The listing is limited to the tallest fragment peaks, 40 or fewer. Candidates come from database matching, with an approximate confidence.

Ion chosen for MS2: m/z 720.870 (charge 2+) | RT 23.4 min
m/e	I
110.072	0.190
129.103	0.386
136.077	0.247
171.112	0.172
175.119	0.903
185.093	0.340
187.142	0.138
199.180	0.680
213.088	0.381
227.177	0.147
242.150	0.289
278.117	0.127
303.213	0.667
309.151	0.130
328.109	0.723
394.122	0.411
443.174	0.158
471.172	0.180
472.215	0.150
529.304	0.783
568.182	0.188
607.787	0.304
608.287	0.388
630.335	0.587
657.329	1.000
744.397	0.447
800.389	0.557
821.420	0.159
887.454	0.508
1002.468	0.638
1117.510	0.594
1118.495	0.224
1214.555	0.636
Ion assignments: y1 at 175.119, y2 at 303.213, y4 at 529.304, y6 at 744.397, y7 at 887.454, y8 at 1002.468, y9 at 1117.510, y10 at 1214.555, y10^2+ at 607.787, b2 at 227.177, a2 at 199.180, PD-CO internal at 185.093, PD internal at 213.088, PDDE[+14.0157] internal at 471.172, y10^2+ 13C at 608.287
Matches:
* LLPDDE[+14.0157]NTPEKR (0.90)
Modified residues: methylation on E6
Molecular formula: C61H101N17O23
Bond coverage: 8 of 11
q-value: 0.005
Protein: Recoverin (Rcvrn, P34057)
Position in protein: 140-151

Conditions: The sample was taken from Mus musculus. The study asks how diabetes changes the retinal proteome and O-glycoproteome in mice. Retinas from streptozotocin-induced diabetic and vehicle-treated control mice were taken 12 weeks after injection and analysed by global GeLC-MS/MS proteomics, with a separate O-glycan enriched workflow. Conditions of this sample: strain: C57BL/6J; material: retina; extract: global proteome (no glycan enrichment). Peptides were generated by digestion with trypsin. The spectra come from LTQ Orbitrap Velos, and fragmentation was by HCD.